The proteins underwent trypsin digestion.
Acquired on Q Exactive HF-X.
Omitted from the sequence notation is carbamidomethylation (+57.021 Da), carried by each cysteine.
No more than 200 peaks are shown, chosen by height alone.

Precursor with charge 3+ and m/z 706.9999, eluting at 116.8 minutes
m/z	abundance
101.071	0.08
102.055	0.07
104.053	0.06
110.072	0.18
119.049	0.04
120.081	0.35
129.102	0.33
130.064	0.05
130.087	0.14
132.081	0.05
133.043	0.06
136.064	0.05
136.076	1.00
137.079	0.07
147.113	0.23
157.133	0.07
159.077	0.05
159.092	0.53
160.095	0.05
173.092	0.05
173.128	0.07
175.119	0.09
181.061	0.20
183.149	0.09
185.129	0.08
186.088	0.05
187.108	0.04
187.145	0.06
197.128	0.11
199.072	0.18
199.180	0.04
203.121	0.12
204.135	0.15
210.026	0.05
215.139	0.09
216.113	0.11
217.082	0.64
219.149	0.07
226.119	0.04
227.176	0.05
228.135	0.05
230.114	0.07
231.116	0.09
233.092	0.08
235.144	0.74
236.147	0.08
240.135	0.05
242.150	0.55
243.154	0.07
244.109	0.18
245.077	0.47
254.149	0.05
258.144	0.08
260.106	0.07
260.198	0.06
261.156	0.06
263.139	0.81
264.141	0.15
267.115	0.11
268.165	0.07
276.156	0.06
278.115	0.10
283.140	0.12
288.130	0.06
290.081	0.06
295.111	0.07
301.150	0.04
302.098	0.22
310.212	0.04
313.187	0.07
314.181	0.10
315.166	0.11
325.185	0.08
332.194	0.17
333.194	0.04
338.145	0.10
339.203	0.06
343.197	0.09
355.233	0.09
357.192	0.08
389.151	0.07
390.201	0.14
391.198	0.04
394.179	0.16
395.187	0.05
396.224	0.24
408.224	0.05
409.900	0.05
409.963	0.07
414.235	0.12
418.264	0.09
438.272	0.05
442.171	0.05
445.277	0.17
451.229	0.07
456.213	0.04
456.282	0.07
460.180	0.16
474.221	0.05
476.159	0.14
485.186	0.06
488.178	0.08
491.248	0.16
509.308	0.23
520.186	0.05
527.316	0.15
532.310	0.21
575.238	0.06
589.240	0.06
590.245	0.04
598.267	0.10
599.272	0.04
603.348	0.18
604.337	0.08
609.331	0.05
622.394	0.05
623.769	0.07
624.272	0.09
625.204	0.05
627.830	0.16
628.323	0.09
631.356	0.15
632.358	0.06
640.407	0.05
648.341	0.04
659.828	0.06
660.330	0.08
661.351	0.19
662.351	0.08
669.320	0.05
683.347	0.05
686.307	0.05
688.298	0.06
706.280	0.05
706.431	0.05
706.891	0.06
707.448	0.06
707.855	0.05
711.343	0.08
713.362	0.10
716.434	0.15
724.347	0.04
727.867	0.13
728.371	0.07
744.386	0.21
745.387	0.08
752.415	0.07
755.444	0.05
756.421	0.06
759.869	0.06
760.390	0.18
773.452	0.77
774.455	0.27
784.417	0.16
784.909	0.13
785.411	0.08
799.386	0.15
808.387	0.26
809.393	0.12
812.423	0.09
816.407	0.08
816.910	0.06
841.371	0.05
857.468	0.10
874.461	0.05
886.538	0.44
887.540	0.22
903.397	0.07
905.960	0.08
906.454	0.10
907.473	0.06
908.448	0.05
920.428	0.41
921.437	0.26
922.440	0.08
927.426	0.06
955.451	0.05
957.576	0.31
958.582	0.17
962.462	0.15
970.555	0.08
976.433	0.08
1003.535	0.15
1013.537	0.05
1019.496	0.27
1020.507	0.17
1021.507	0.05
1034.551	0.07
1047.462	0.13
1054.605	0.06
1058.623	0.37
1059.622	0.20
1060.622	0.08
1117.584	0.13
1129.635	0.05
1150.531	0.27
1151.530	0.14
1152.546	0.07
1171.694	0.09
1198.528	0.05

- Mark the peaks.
  102.055 [immonium E]; 104.053 [immonium M]; 110.072 [immonium H]; 129.102 [y1-H2O]; 130.087 [y1-NH3]; 147.113 [y1]; 159.092 [immonium W]; 160.095 [immonium W isotope]; 217.082 [a2]; 245.077 [b2]; 258.144 [y2-H2O]; 276.156 [y2]; 302.098 [b3]; 390.201 [y3]; 460.180 [a4]; 474.221 [y4-NH3]; 488.178 [b4]; 491.248 [y4]; 627.830 [y11-CH4SO^2+]; 659.828 [y11^2+]; 660.330 [y11^2+ isotope]; 661.351 [y6]; 662.351 [y6 isotope]; 724.347 [y12^2+]; 727.867 [y13-CH4SO^2+]; 728.371 [y13-CH4SO^2+ isotope]; 744.386 [y7-CH4SO]; 745.387 [y7-CH4SO isotope]; 759.869 [y13^2+]; 784.417 [y14-CH4SO^2+]; 808.387 [y7]; 809.393 [y7 isotope]; 816.407 [y14^2+]; 816.910 [y14^2+ isotope]; 857.468 [y8-CH4SO]; 970.555 [y9-CH4SO]; 1034.551 [y9]; 1198.528 [b10]

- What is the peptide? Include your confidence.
  1. DEGWLAEHM[+15.9949]LIM[+15.9949]GLTNEK (confidence 99%)
Another precursor seems to contribute: VYMVCEWLQGK [z=2] - 204.135 [y2]; 263.139 [b2]; 332.194 [y3]; 394.179 [b3]; 445.277 [y4]; 631.356 [y5]; 920.428 [y7]; 1019.496 [y8]; 1150.531 [y9]